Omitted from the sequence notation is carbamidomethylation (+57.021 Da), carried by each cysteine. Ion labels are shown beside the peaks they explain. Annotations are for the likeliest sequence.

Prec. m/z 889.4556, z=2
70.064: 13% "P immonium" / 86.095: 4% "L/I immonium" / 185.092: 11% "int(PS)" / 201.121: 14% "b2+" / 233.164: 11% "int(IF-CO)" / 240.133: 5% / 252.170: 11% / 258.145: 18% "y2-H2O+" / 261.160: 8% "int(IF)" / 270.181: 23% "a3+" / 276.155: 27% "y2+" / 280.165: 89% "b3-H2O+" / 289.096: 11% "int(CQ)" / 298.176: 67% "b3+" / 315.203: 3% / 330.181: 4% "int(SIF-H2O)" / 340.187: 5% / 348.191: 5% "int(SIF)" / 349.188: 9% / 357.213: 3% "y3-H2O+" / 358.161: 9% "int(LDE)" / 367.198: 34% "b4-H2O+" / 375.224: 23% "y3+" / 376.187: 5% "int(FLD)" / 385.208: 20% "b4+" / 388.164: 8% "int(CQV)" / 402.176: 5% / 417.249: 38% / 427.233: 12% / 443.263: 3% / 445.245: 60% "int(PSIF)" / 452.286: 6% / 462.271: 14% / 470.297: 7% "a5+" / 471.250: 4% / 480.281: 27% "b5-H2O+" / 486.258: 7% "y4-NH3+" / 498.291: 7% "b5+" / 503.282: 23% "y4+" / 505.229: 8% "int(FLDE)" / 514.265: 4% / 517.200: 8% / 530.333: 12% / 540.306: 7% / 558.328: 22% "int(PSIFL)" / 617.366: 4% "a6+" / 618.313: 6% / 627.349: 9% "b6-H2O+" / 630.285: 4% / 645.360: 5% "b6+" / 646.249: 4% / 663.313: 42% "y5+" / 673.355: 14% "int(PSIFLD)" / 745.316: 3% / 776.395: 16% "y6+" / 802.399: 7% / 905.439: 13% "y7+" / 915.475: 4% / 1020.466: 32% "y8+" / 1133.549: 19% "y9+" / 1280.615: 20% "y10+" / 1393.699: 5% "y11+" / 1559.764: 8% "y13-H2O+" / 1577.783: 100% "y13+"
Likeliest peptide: SLPSIFLDEICQVEK
Est. probability: 99%
Modified residues: only the fixed ones
Formula: C79H128N18O26S
Calculated mass: 1776.8968 Da
Precursor error: -0.1 ppm
Cleavages seen: 12 of 14
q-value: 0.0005
From protein: Albumin (LOC106041911, A0A8B9EC57)
Location: 92-106
Species: Anser cygnoides
Precursor neutral mass: 1776.897 Da
Residues whose order the peaks leave open: S1-L2, E14-K15

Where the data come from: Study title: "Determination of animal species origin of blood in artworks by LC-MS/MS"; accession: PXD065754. Recorded for this sample: extract: tryptic peptide digest. Proteolysis was carried out with trypsin. For these measurements the instrument was timsTOF HT.